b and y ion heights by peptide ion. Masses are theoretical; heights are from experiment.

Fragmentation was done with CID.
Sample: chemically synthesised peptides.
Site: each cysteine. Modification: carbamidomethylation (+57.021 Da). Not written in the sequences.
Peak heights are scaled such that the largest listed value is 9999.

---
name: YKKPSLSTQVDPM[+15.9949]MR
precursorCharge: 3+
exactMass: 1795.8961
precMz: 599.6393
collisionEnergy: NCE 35
mz: [175.119, 210.634, 227.101, 259.160, 275.627, 292.166, 306.159, 333.141, 359.218, 382.675, 402.734, 420.261, 446.704, 453.195, 453.258, 497.228, 517.287, 517.313, 540.744, 550.248, 566.822, 604.345, 624.335, 640.802, 665.275, 689.329, 717.429, 746.379, 753.376, 764.343, 804.461, 811.899, 817.424, 892.402, 905.509, 993.449, 1033.568, 1080.481, 1132.636, 1193.565, 1247.663]
intensity: [238, 70, 316, 208, 1068, 1442, 222, 246, 507, 329, 301, 669, 385, 1282, 1282, 1029, 4333, 4333, 726, 9999, 7514, 162, 6078, 470, 6152, 1615, 1532, 710, 2917, 5136, 1056, 663, 468, 1371, 984, 266, 454, 115, 160, 15, 182]
annotation: ["y1", "b3^2", "y3^2", "b4^2", "y4^2", "b2", "y2", "y5^2", "b6^2", "y6^2", "b7^2", "b3", "y7^2", "y3", "b8^2", "y8^2", "b9^2", "b4", "y9^2", "y4", "b10^2", "b5", "b11^2", "y11^2", "y5", "y12^2", "b6", "b13^2", "y13^2", "y6", "b7", "b14^2", "y14^2", "y7", "b8", "y8", "b9", "y9", "b10", "y10", "b11"]

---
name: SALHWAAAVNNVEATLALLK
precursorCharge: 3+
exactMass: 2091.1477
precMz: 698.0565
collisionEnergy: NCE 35
mz: [205.113, 222.663, 260.197, 272.160, 298.153, 365.247, 369.190, 373.281, 404.709, 409.219, 444.318, 454.243, 479.303, 511.264, 536.324, 557.402, 568.286, 593.346, 595.299, 617.820, 642.880, 658.450, 666.336, 678.398, 682.341, 717.860, 729.487, 737.373, 749.435, 768.384, 808.410, 824.926, 842.475, 858.529, 860.444, 907.478, 911.005, 916.986, 957.598, 967.547, 973.528, 1003.065, 1021.521, 1071.641, 1135.564, 1185.684, 1234.633, 1284.752]
intensity: [8, 11, 397, 80, 157, 41, 193, 621, 271, 242, 888, 698, 200, 667, 463, 633, 5883, 1042, 1617, 9691, 1108, 1669, 879, 1088, 2790, 412, 3034, 842, 323, 456, 1680, 599, 561, 9999, 2043, 1444, 220, 762, 1242, 227, 1273, 54, 405, 594, 652, 600, 74, 17]
annotation: ["b4^2", "y4^2", "y2", "b3", "b5^2", "y7^2", "b7^2", "y3", "b8^2", "b4", "y4", "b9^2", "y9^2", "b10^2", "y10^2", "y5", "b11^2", "y11^2", "b5", "b12^2", "y12^2", "y6", "b6", "y13^2", "b13^2", "b14^2", "y7", "b7", "y15^2", "b15^2", "b8", "b16^2", "y16^2", "y8", "b17^2", "b9", "y17^2", "b18^2", "y9", "y18^2", "b19^2", "y19^2", "b10", "y10", "b11", "y11", "b12", "y12"]

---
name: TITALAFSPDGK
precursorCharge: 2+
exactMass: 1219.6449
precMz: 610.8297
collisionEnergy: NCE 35
mz: [204.134, 215.139, 316.187, 319.161, 361.179, 387.224, 416.214, 453.240, 500.308, 503.246, 560.306, 571.345, 650.314, 718.413, 721.352, 805.445, 834.436, 902.498, 905.473, 1006.520, 1017.525, 1074.547]
intensity: [374, 1362, 662, 449, 138, 885, 6508, 31, 2420, 8788, 84, 3913, 9999, 2832, 9149, 4182, 3049, 62, 1348, 7260, 307, 118]
annotation: ["y2", "b2", "b3", "y3", "y7^2", "b4", "y4", "y9^2", "b5", "y5", "y11^2", "b6", "y6", "b7", "y7", "b8", "y8", "b9", "y9", "y10", "b10", "b11"]

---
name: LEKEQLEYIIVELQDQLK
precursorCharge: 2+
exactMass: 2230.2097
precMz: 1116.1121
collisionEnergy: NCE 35
mz: [371.229, 388.255, 500.271, 503.282, 543.314, 573.806, 628.330, 630.348, 631.341, 679.882, 681.387, 741.414, 744.403, 744.425, 802.451, 864.975, 866.480, 870.457, 873.468, 922.488, 972.536, 986.517, 995.049, 1033.520, 1043.059, 1059.570, 1085.620, 1146.604, 1198.704, 1259.688, 1358.757, 1361.767, 1487.799, 1490.810, 1600.883, 1603.894, 1728.942, 1731.953, 1843.969, 1860.995, 1972.027, 1989.090]
intensity: [397, 268, 795, 758, 40, 15, 1007, 148, 919, 134, 38, 1682, 2700, 2700, 49, 87, 105, 2057, 6127, 301, 6723, 492, 3859, 2678, 597, 406, 9999, 4663, 5234, 4680, 5224, 6996, 2362, 5712, 1352, 2685, 1078, 1633, 1532, 1870, 330, 147]
annotation: ["b3", "y3", "b4", "y4", "y9^2", "b9^2", "b5", "b10^2", "y5", "b11^2", "y11^2", "b6", "b12^2", "y6", "y13^2", "b14^2", "y14^2", "b7", "y7", "b15^2", "y8", "b16^2", "y16^2", "b8", "b17^2", "y17^2", "y9", "b9", "y10", "b10", "b11", "y11", "b12", "y12", "b13", "y13", "b14", "y14", "b15", "y15", "b16", "y16"]

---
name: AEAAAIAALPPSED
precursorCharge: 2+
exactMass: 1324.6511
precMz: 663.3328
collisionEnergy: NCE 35
mz: [201.087, 263.087, 272.124, 343.161, 350.119, 414.198, 447.172, 527.282, 544.225, 598.320, 657.309, 669.357, 728.346, 782.441, 799.383, 879.493, 912.467, 976.546, 983.504, 1054.542, 1063.578, 1125.579, 1192.621]
intensity: [53, 98, 135, 84, 32, 468, 300, 6259, 9999, 1970, 559, 495, 550, 8608, 7900, 119, 297, 42, 236, 47, 190, 17, 38]
annotation: ["b2", "y2", "b3", "b4", "y3", "b5", "y4", "b6", "y5", "b7", "y6", "b8", "y7", "b9", "y8", "b10", "y9", "b11", "y10", "y11", "b12", "y12", "b13"]